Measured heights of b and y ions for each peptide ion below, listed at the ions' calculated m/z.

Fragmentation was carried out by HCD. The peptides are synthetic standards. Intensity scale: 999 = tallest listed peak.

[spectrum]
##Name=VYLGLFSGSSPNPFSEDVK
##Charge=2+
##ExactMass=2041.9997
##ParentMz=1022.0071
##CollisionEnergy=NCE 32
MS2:
[147.113,70] = y(1)
[246.181,130] = y(2)
[263.139,599] = b(2)
[361.208,150] = y(3)
[376.223,80] = b(3)
[433.245,320] = b(4)
[490.251,90] = y(4)
[546.329,130] = b(5)
[577.283,290] = y(5)
[693.397,60] = b(6)
[724.351,50] = y(6)
[780.429,40] = b(7)
[821.404,969] = y(7)
[935.447,70] = y(8)
[1032.500,929] = y(9)
[1119.532,360] = y(10)
[1206.564,310] = y(11)
[1263.585,619] = y(12)
[1350.617,999] = y(13)
[1497.686,779] = y(14)
[1610.770,100] = y(15)
[1667.791,220] = y(16)
[1780.875,60] = y(17)

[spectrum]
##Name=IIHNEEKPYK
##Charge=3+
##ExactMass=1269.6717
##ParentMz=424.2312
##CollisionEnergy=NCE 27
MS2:
[147.113,40] = y(1)
[227.175,50] = b(2)
[310.176,20] = y(2)
[332.687,20] = y(5)^2+
[364.234,30] = b(3)
[407.229,130] = y(3)
[454.230,40] = y(7)^2+
[522.759,999] = y(8)^2+
[535.324,30] = y(4)
[562.790,20] = b(9)^2+
[579.301,350] = y(9)^2+
[607.320,30] = b(5)
[664.366,20] = y(5)
[736.362,30] = b(6)
[793.409,30] = y(6)
[907.452,110] = y(7)

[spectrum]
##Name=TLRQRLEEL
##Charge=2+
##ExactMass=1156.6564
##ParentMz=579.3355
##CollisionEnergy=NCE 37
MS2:
[132.102,999] = y(1)
[215.139,500] = b(2)
[328.204,599] = b(5)^2+
[371.240,400] = b(3)
[384.746,200] = b(6)^2+
[449.267,899] = b(7)^2+
[472.270,200] = y(7)^2+
[499.299,200] = b(4)
[513.788,599] = b(8)^2+
[528.812,200] = y(8)^2+
[659.372,300] = y(5)
[787.431,999] = y(6)

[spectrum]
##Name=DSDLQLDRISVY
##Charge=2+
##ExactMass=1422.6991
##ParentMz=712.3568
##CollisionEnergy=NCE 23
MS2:
[182.081,978] = y(1)
[203.066,104] = b(2)
[281.150,958] = y(2)
[318.093,916] = b(3)
[368.182,270] = y(3)
[431.177,603] = b(4)
[472.228,291] = b(8)^2+
[481.266,125] = y(4)
[497.272,42] = y(8)^2+
[528.770,270] = b(9)^2+
[553.814,125] = y(9)^2+
[559.236,437] = b(5)
[572.286,874] = b(10)^2+
[611.327,21] = y(10)^2+
[621.820,416] = b(11)^2+
[637.367,208] = y(5)
[672.320,291] = b(6)
[752.394,645] = y(6)
[787.347,83] = b(7)
[865.478,958] = y(7)
[943.448,416] = b(8)
[993.536,791] = y(8)
[1056.532,708] = b(9)
[1106.620,125] = y(9)
[1143.564,999] = b(10)
[1221.647,62] = y(10)
[1242.632,708] = b(11)

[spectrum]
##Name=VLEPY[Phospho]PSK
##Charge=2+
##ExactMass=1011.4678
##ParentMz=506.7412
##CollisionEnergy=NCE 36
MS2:
[147.113,130] = y(1)
[213.160,609] = b(2)
[234.145,160] = y(2)
[331.198,999] = y(3)
[336.144,190] = y(5)^2+
[342.202,20] = b(3)
[574.227,230] = y(4)
[671.280,849] = y(5)
[800.323,20] = y(6)
[913.407,50] = y(7)

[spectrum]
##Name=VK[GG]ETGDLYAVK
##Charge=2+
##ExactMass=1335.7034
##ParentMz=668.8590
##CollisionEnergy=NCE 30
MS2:
[147.113,180] = y(1)
[246.181,140] = y(2)
[315.166,20] = b(5)^2+
[317.218,160] = y(3)
[342.214,180] = b(2)
[429.222,10] = b(7)^2+
[471.256,150] = b(3)
[480.282,100] = y(4)
[510.753,40] = b(8)^2+
[546.272,30] = b(9)^2+
[572.304,30] = b(4)
[593.366,140] = y(5)
[619.325,639] = y(10)^2+
[708.393,30] = y(6)
[744.352,50] = b(6)
[765.414,160] = y(7)
[857.436,130] = b(7)
[866.462,450] = y(8)
[995.504,999] = y(9)
[1020.500,60] = b(8)
[1091.537,110] = b(9)
[1190.605,40] = b(10)
[1237.642,40] = y(10)

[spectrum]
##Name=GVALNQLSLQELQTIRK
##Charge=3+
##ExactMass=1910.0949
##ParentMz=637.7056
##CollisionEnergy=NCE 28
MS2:
[147.113,20] = y(1)
[157.097,639] = b(2)
[228.134,929] = b(3)
[303.214,130] = y(2)
[323.206,10] = y(5)^2+
[341.218,80] = b(4)
[379.748,20] = y(6)^2+
[416.298,40] = y(3)
[444.269,20] = y(7)^2+
[455.261,20] = b(5)
[508.298,50] = y(8)^2+
[517.346,140] = y(4)
[564.840,80] = y(9)^2+
[583.320,20] = b(6)
[608.356,410] = y(10)^2+
[645.404,130] = y(5)
[664.898,450] = y(11)^2+
[696.404,30] = b(7)
[728.928,280] = y(12)^2+
[758.488,100] = y(6)
[783.436,10] = b(8)
[785.949,999] = y(13)^2+
[842.491,400] = y(14)^2+
[878.010,659] = y(15)^2+
[887.531,120] = y(7)
[1015.589,110] = y(8)
[1128.674,70] = y(9)
[1215.706,170] = y(10)
[1328.790,60] = y(11)

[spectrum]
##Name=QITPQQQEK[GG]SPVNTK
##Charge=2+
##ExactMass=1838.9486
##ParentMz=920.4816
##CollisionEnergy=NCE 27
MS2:
[147.113,20] = y(1)
[242.150,90] = b(2)
[248.160,70] = y(2)
[343.198,100] = b(3)
[362.203,110] = y(3)
[440.250,20] = b(4)
[558.325,210] = y(5)
[636.831,20] = y(10)^2+
[645.357,190] = y(6)
[700.860,20] = y(11)^2+
[749.386,999] = y(12)^2+
[799.910,390] = y(13)^2+
[856.452,20] = y(14)^2+
[887.495,80] = y(7)
[1016.537,80] = y(8)
[1144.596,100] = y(9)
[1272.654,100] = y(10)
[1282.639,20] = b(10)
[1497.766,310] = y(12)
[1598.813,50] = y(13)